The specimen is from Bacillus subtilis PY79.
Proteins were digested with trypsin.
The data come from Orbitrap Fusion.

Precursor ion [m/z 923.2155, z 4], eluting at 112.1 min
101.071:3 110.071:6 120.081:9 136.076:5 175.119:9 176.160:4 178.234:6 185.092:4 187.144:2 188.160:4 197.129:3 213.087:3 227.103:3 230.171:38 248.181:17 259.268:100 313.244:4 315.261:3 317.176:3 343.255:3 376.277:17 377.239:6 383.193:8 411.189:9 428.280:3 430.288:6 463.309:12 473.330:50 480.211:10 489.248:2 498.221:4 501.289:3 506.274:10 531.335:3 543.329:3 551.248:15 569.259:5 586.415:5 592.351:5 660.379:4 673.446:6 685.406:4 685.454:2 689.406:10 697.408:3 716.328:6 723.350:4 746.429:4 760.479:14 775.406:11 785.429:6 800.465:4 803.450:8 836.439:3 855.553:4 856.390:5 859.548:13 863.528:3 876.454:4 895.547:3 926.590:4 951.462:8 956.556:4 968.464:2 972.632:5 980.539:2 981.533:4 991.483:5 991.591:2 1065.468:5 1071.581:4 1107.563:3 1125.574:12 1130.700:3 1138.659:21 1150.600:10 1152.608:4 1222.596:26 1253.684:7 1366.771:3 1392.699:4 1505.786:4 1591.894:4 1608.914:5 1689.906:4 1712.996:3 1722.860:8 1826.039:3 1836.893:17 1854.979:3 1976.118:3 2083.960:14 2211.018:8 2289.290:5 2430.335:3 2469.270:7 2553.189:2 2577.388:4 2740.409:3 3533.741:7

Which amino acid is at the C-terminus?
Arginine, R.

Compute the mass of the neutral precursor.
The calculation (m/z − 1.00728) × 4 returns 3688.833 Da.

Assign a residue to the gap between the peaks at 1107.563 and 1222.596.
That is a gap of 115.033, so it matches asparagine (N) with deamidation (residue mass 115.027).

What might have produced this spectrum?
[TMT6plex]-FWC[Carbamidomethyl]IDRN[Deamidated]GLLTDDMDQLLDFQK[TMT6plex]PYAR (0.98)

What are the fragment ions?
175.119 -> y(1)+ | 506.274 -> y(4)+ | 863.528 -> y(5)+ | 991.591 -> y(6)+ | 1138.659 -> y(7)+ | 1253.684 -> y(8)+ | 1366.771 -> y(9)+ | 377.239 -> b(1)+ | 723.350 -> b(3)+ | 836.439 -> b(4)+ | 951.462 -> b(5)+ | 1107.563 -> b(6)+ | 1222.596 -> b(7)+ | 1392.699 -> b(9)+ | 1505.786 -> b(10)+ | 1836.893 -> b(13)+ | 2211.018 -> b(16)+ | 1722.860 -> b(24)++ | 489.248 -> y(4)-NH3+ | 101.071 -> immonium Q | 120.081 -> immonium F | 136.076 -> immonium Y | 230.171 -> whole tag

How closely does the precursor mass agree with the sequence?
The deviation from the calculated m/z of 923.2179 is -2.6 ppm.